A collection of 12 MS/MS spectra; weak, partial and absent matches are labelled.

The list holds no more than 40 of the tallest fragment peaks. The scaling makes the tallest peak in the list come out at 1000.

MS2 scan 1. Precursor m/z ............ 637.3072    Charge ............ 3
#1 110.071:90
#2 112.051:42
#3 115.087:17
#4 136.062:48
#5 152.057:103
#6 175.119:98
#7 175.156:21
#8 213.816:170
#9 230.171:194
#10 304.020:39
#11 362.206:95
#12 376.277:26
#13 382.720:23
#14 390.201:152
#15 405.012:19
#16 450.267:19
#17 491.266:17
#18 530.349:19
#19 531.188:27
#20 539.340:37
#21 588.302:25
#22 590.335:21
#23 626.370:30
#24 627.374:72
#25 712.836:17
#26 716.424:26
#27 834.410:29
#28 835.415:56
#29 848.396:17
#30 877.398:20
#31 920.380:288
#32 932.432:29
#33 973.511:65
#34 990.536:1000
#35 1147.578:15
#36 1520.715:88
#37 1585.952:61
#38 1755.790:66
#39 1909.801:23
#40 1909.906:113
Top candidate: (+229.16)-C(+57.02)PTC(+57.02)GDPC(+57.02)NSK(+229.16)R
Estimated confidence: probable, 90%
Close rivals: none found
Matched intensity: 65%
Neutral mass: 1908.900 Da
Peak assignments:
mz,ion
175.12,y(1)+
990.54,y(6)+
1520.72,y(11)+
390.20,b(1)+
588.30,b(3)+
920.38,b(6)+
716.42,y(4)-NH3+
973.51,y(6)-NH3+
362.21,a(1)+
1909.91,precursor+
531.19,internal PTC(+57.02)GD
230.17,intact tag

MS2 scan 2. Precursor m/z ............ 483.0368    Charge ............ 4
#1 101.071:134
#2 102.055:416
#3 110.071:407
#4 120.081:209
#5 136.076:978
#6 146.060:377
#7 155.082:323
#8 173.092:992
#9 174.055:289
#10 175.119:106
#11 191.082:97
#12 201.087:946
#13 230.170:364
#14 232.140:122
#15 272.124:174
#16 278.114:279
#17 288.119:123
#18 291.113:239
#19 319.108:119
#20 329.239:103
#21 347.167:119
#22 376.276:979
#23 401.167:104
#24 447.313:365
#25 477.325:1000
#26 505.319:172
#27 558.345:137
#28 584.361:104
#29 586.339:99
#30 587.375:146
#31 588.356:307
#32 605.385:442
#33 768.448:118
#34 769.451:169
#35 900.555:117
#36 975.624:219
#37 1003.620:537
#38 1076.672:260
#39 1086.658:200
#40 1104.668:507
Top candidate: (+229.16)-K(+229.16)LSSETYSQAK(+229.16)
Estimated confidence: probable, 90%
Close rivals: none found
Matched intensity: 40%
Neutral mass: 1928.118 Da
Peak assignments:
mz,ion
376.28,y(1)+
447.31,y(2)+
1003.62,b(5)+
1104.67,b(6)+
558.35,y(3)-NH3+
1086.66,b(6)-H2O+
975.62,a(5)+
1076.67,a(6)+
101.07,Imm-Q
102.06,Imm-E
136.08,Imm-Y
230.17,intact tag

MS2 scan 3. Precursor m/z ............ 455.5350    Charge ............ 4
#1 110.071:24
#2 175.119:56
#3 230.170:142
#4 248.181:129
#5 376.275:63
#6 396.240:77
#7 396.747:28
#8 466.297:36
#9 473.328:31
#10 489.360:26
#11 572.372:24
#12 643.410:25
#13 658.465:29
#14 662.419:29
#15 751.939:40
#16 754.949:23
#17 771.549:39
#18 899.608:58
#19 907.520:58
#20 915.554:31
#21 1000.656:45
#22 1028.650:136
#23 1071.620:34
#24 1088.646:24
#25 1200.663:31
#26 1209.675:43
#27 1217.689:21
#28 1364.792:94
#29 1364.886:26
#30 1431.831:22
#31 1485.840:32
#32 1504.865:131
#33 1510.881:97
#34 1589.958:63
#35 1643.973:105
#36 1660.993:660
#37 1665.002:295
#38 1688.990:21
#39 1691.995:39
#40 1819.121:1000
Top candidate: (+229.16)-AK(+229.16)LQEMAGK(+229.16)R
Estimated confidence: probable, 90%
Close rivals: none found
Matched intensity: 42%
Neutral mass: 1818.111 Da
Peak assignments:
mz,ion
175.12,y(1)+
396.24,y(5)++
658.47,b(2)+
771.55,b(3)+
899.61,b(4)+
1028.65,b(5)+
572.37,y(3)-NH3+
643.41,y(4)-NH3+
1000.66,a(5)+
1819.12,precursor+
230.17,intact tag

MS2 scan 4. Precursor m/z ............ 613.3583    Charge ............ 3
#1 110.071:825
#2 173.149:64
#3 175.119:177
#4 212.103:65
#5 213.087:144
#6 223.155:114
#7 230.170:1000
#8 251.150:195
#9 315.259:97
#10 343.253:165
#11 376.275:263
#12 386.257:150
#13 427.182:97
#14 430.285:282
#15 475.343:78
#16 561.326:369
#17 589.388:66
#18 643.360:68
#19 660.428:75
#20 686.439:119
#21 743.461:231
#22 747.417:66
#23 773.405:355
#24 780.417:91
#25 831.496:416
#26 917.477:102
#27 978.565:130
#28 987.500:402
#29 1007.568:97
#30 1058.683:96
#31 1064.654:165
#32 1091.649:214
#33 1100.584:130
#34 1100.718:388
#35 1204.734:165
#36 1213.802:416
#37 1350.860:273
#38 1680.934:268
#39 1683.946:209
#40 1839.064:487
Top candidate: (+229.16)-EK(+229.16)DFIILSC(+57.02)VR
Estimated confidence: probable, 90%
Close rivals: none found
Matched intensity: 25%
Neutral mass: 1837.053 Da
Peak assignments:
mz,ion
175.12,y(1)+
747.42,y(6)+
1007.57,y(8)+
831.50,b(3)+
978.57,b(4)+
1091.65,b(5)+
1204.73,b(6)+
230.17,intact tag

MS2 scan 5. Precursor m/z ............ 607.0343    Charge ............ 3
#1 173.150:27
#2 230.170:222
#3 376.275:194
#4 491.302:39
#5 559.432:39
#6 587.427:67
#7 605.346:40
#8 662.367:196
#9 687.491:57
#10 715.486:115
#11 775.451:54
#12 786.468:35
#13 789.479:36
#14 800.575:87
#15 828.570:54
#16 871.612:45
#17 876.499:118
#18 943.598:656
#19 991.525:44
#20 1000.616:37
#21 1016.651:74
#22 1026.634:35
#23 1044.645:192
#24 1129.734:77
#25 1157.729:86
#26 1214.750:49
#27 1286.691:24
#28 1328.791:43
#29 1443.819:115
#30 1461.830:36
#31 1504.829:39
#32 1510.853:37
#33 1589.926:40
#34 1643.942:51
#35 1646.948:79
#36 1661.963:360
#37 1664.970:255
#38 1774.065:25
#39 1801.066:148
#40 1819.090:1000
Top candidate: (+229.16)-K(+229.16)QLDTLGNDK(+229.16)
Estimated confidence: secure, 99%
Close rivals: none found
Matched intensity: 74%
Neutral mass: 1818.081 Da
Peak assignments:
mz,ion
376.28,y(1)+
491.30,y(2)+
605.35,y(3)+
662.37,y(4)+
775.45,y(5)+
876.50,y(6)+
991.53,y(7)+
587.43,b(1)+
715.49,b(2)+
828.57,b(3)+
943.60,b(4)+
1044.65,b(5)+
1157.73,b(6)+
1214.75,b(7)+
1328.79,b(8)+
1443.82,b(9)+
1026.63,b(5)-H2O+
559.43,a(1)+
687.49,a(2)+
800.58,a(3)+
1016.65,a(5)+
1129.73,a(6)+
1819.09,precursor+
230.17,intact tag

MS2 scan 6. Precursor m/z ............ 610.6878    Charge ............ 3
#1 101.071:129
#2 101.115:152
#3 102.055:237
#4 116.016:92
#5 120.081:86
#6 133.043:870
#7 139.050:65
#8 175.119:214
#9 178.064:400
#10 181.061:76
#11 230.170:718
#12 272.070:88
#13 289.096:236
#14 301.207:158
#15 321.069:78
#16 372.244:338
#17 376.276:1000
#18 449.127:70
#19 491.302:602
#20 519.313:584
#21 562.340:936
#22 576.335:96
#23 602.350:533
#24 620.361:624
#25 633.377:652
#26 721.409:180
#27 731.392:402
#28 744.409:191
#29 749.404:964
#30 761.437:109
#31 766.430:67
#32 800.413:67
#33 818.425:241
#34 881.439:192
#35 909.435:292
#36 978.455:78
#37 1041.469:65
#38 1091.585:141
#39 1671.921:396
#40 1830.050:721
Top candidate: (+229.16)-VAEAEK(+229.16)QLGAAER
Estimated confidence: uncertain, 60%
Close rivals: none found
Neutral mass: 1829.042 Da
Peak assignments:
mz,ion
175.12,y(1)+
744.41,y(7)+
1830.05,precursor+
101.07,Imm-Q
102.06,Imm-E
230.17,intact tag

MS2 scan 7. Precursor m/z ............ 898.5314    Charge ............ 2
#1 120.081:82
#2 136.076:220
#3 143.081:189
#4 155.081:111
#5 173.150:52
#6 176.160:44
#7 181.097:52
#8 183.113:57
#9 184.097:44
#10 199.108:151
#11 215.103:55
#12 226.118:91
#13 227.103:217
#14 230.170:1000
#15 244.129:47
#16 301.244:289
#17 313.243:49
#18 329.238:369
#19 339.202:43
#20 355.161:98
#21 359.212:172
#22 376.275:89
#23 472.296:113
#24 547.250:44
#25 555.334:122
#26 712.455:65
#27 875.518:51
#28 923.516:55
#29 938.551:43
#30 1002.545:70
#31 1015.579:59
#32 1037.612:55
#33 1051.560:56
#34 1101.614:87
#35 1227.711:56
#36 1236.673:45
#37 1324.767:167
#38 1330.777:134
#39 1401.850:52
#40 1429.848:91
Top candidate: (+229.16)-ELPPGVEELLNK(+229.16)
Estimated confidence: probable, 90%
Close rivals: none found
Matched intensity: 33%
Neutral mass: 1795.048 Da
Peak assignments:
mz,ion
376.28,y(1)+
1227.71,y(9)+
1324.77,y(10)+
359.21,b(1)+
472.30,b(2)+
230.17,intact tag

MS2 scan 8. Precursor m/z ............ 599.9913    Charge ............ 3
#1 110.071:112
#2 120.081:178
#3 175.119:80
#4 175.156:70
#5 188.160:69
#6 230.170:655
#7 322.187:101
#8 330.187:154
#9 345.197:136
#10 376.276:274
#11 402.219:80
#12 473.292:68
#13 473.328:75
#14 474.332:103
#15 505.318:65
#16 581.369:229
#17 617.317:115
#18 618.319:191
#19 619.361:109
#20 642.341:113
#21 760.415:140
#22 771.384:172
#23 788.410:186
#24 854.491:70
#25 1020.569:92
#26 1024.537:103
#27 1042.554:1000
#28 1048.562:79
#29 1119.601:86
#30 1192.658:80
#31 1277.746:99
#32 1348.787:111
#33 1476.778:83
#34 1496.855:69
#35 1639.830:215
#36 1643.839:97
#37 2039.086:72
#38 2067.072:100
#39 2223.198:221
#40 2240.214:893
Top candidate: (+229.16)-EAAK(+229.16)EIC(+57.02)SEFR
Estimated confidence: uncertain, 60%
Close rivals: none found
Neutral mass: 1796.952 Da
Peak assignments:
mz,ion
175.12,y(1)+
322.19,y(2)+
1476.78,b(9)+
473.29,a(3)+
120.08,Imm-F
230.17,intact tag

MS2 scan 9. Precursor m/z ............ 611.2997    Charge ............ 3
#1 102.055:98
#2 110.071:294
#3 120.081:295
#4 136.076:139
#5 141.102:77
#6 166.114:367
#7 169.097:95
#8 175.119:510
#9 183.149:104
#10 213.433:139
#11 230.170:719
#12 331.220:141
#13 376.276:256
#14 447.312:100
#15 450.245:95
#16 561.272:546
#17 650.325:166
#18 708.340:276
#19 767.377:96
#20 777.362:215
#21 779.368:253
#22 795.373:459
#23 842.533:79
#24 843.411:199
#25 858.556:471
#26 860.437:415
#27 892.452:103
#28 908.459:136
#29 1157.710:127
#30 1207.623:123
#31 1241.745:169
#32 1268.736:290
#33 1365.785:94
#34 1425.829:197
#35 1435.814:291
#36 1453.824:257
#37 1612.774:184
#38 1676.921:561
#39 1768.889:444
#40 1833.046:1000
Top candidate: (+229.16)-SEDFSLPAYM(+15.99)DRR
Estimated confidence: secure, 99%
Close rivals: none found
Matched intensity: 43%
Neutral mass: 1830.877 Da
Peak assignments:
mz,ion
175.12,y(1)+
331.22,y(2)+
166.11,y(2)++
561.27,b(3)+
708.34,b(4)+
795.37,b(5)+
908.46,b(6)+
860.44,y(7)-CH4SO+
1207.62,y(10)-CH4SO+
777.36,b(5)-H2O+
767.38,a(5)+
102.06,Imm-E
120.08,Imm-F
136.08,Imm-Y
230.17,intact tag

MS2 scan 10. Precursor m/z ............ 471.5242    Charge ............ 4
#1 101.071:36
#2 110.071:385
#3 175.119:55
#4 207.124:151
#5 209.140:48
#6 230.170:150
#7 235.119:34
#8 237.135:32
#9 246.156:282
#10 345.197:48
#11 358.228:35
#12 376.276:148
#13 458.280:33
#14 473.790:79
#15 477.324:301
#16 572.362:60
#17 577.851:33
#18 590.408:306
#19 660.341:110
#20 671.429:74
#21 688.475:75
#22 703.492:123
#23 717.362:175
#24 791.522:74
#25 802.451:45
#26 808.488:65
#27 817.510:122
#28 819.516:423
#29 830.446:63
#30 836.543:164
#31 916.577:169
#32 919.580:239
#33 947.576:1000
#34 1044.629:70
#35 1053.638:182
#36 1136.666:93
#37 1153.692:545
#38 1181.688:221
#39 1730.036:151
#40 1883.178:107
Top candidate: (+229.16)-DLSDGIHVVK(+229.16)DAR
Estimated confidence: secure, 99%
Close rivals: none found
Matched intensity: 30%
Neutral mass: 1882.068 Da
Peak assignments:
mz,ion
175.12,y(1)+
246.16,y(2)+
817.51,y(5)+
916.58,y(6)+
1053.64,y(7)+
345.20,b(1)+
458.28,b(2)+
660.34,b(4)+
717.36,b(5)+
830.45,b(6)+
802.45,a(6)+
572.36,internal VK(+229.16)D
671.43,internal VVK(+229.16)D
110.07,Imm-H
230.17,intact tag

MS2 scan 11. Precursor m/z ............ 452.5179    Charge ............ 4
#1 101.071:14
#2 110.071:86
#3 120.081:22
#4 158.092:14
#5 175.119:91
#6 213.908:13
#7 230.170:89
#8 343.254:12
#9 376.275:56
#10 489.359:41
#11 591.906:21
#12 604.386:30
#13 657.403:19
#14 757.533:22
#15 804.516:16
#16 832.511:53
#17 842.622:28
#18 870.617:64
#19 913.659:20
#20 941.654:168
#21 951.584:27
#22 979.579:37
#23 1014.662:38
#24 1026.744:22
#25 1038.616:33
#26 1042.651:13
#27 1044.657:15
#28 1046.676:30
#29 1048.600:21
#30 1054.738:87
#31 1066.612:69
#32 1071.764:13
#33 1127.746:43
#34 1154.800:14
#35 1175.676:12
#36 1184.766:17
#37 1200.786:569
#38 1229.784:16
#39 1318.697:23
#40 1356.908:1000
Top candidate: (+229.16)-MNK(+229.16)FSHDLK(+229.16)
Estimated confidence: secure, 99%
Close rivals: none found
Matched intensity: 20%
Neutral mass: 1806.042 Da
Peak assignments:
mz,ion
376.28,y(1)+
489.36,y(2)+
604.39,y(3)+
832.51,b(3)+
979.58,b(4)+
1066.61,b(5)+
1318.70,b(7)+
1048.60,b(5)-H2O+
804.52,a(3)+
951.58,a(4)+
1038.62,a(5)+
110.07,Imm-H
120.08,Imm-F
230.17,intact tag

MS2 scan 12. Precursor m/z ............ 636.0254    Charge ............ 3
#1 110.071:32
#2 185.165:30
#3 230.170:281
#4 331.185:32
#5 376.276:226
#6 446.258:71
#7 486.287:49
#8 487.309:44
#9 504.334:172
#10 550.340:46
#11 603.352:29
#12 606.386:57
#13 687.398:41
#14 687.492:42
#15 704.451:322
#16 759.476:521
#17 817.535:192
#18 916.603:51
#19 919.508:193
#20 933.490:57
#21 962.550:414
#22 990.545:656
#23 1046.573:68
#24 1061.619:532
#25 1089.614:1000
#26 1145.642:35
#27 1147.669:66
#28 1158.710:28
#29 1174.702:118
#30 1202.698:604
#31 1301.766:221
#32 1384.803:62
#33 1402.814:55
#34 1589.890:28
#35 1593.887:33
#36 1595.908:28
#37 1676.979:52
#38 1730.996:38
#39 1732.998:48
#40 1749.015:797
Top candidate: (+229.16)-ANAPPTPLPMHSSK(+229.16)
Estimated confidence: probable, 90%
Close rivals: none found
Matched intensity: 9%
Neutral mass: 1905.054 Da
Peak assignments:
mz,ion
376.28,y(1)+
550.34,y(3)+
687.40,y(4)+
486.29,b(3)+
110.07,Imm-H
230.17,intact tag

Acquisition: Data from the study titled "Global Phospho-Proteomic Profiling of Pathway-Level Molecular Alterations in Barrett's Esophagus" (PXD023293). The material is from Homo sapiens. Digestion was done with trypsin. Measurements were performed with Q Exactive HF-X as the instrument. Fragment m/z values are singly charged equivalents where a charge could be assigned, and as recorded otherwise.